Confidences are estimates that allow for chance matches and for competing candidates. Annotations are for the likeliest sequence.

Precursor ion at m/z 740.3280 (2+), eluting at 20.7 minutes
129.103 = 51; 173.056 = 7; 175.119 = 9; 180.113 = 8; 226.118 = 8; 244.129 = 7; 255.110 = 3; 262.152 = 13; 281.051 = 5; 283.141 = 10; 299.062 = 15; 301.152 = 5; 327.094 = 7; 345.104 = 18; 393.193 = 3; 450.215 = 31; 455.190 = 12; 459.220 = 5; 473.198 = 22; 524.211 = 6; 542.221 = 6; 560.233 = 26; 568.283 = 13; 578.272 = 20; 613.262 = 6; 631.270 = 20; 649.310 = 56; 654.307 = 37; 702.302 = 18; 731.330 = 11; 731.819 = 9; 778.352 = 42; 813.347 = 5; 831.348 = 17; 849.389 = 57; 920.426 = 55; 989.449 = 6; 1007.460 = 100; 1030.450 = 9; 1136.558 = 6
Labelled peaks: y1 +R 175.119; y2 +S 262.152; y3 +M 393.193; y4 +G 450.215; y5 +Q 578.272; y6 +A 649.310; y7 +E 778.352; y8 +A 849.389; y9 +A 920.426; y10 +S 1007.460; y11^2 +K 568.283; y13^2 +GD 654.307; b2 +GD 173.056; b4 +GD 345.104; b5 +K 473.198; b6 +S 560.233; b7 +A 631.270; b8 +A 702.302; b9 +E 831.348; b11 +AQ 1030.450; y10-18 989.449; b4-18 327.094; b5-18 455.190; b6-18 542.221; b7-18 613.262; p-18^2 731.330; p-17^2 731.819; int(DK) 244.129; int(GDK) 301.152
Top hit: GDGDKSAAEAQGMSR, probability 99%
Modifications: none; Elemental formula: C56H94N20O25S; Theoretical neutral mass: 1478.6420 Da; Intensity explained: 84%; Bonds covered: 12 of 14; Measured neutral mass: 1478.641 Da; Order not fixed by the main ion series: G1-D2, G3-D4

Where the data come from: Species: Homo sapiens. Proteins were cut into peptides with trypsin. MS2 fragmentation method: HCD.